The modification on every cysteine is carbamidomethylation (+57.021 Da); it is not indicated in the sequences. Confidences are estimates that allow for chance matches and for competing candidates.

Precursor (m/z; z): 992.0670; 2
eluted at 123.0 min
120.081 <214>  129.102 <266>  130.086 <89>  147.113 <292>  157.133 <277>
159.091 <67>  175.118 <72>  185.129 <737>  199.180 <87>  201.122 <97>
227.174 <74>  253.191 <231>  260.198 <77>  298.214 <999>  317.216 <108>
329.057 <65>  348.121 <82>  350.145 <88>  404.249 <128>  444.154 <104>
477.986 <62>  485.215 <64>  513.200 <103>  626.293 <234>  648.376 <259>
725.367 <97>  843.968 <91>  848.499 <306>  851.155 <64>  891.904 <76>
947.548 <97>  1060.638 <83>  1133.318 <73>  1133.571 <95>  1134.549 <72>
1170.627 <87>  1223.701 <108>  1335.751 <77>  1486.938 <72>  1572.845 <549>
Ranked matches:
1. ALLLPDHYLVTVMLSGIK [99%]
Elemental formula: C93H155N21O24S
Monoisotopic mass: 1982.1275 Da
Mass error: -4.0 ppm
Explained intensity: 74%
Species: Rattus norvegicus
Neutral mass: 1982.119 Da
Order not fixed by the main ion series: A1-L2, P5-H7, T11-V12, M13-L14
Peak identities:
ion	m/z
y1	147.113
y2	260.198
y3	317.216
y4	404.249
y6	648.376
y8	848.499
y9	947.548
y10	1060.638
y11	1223.701
y14	1572.845
b2	185.129
b3	298.214
b12	1335.751
y1-H2O	129.102
y1-NH3	130.086
a2	157.133
internal LL-CO	199.180
internal VT	201.122
internal LL	227.174
internal PDH	350.145
internal PDHYL	626.293

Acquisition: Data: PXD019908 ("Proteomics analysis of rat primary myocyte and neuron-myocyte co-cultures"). The sample was taken from Rattus norvegicus. The protein sample was treated with trypsin for digestion. The mass spectrometer was Q Exactive.